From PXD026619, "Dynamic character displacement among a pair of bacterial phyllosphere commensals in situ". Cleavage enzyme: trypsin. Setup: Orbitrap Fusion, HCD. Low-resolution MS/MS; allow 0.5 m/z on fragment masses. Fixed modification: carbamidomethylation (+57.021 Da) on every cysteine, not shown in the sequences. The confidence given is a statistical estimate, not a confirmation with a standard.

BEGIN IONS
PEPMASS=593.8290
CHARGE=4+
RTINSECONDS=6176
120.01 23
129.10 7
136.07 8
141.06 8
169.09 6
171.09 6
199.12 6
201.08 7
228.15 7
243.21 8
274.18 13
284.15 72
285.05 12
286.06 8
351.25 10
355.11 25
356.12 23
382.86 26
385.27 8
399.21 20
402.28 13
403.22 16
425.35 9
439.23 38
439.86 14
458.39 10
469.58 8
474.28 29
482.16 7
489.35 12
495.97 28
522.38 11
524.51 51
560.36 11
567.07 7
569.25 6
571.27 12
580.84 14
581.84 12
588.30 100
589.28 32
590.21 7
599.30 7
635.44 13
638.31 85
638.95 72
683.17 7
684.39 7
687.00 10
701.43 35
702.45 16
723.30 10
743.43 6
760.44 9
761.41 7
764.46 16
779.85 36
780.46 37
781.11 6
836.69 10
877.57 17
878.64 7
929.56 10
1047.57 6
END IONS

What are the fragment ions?
588.30 y5, 638.31 b11^2, 524.51 b9^2, 439.23 b7^2, 779.85 b14^2, 701.43 y6, 589.28 y5+i, 474.28 y4, 495.97 b8^2, 382.86 b6^2, 877.57 b7, 764.46 b6, 403.22 y3, 702.45 y6+i, 580.84 b10^2, 274.18 y2, 635.44 b5, 571.27 y5-17, 522.38 b4, 458.39 b12^3, 836.69 b15^2, 929.56 y8, 687.00 b12^2, 351.25 y6^2, 385.27 b3, 878.64 b7+i, 1047.57 b9

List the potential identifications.
IRDHIELLGLDPADLLNAERV
Confidence: confident, 99%
Other possibilities: nothing close

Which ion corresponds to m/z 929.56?
m/z 929.56 is due to y8, that is, the last 8 residues (DLLNAERV), charge 1+.

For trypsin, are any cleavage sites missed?
2 skipped, after R2 and R20.

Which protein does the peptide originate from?
GntR family transcriptional regulator (N4G62_16380, A0ABU5LUJ5, Sphingomonas sanguinis), residues 98 to 118.

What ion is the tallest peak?
m/z 588.30, ion y5, the last 5 residues (NAERV), charge 1+.